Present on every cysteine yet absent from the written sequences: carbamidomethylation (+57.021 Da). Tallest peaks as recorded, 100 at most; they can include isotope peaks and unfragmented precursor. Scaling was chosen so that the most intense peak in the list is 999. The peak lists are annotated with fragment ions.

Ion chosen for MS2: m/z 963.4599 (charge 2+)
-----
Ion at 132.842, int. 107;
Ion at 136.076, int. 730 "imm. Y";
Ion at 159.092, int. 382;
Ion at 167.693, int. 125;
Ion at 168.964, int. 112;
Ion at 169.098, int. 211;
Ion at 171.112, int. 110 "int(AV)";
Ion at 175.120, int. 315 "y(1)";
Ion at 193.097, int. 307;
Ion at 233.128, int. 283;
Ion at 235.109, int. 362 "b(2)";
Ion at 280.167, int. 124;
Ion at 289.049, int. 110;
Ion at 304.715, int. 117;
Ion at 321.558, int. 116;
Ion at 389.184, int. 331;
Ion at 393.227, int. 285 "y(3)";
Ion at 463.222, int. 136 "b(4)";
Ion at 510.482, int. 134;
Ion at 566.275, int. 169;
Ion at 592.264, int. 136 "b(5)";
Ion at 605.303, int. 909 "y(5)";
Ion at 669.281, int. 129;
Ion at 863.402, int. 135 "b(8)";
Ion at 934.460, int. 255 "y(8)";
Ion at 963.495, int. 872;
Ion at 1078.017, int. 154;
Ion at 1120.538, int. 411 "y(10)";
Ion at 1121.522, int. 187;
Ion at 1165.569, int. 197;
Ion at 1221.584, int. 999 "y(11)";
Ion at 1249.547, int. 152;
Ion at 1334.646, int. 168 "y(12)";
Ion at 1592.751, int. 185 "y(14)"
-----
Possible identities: {"YAVEEITGETLDPDFAR": 0.99}
Modifications: none
Mass error: -0.1 ppm
Intensity explained: 54%
Taxon: Pseudomonas aeruginosa
Observed mass: 1924.905 Da
Stretches of unproven order: Y1-A2, T10-D12, P13-D14, F15-A16

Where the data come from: Origin (species): Pseudomonas aeruginosa BWHPSA046. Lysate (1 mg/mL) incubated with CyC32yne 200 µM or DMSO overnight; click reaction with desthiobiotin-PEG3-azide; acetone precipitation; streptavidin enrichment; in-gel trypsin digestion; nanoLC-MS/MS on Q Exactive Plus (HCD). Sample conditions: strain: PAO1; material: total cell lysate; extract: streptavidin enrichment of desthiobiotin-clicked proteins. Proteins were subjected to digestion with trypsin. Mass spectrometer: Q Exactive Plus. Fragments with a clear isotope pattern were recalculated as singly charged ions.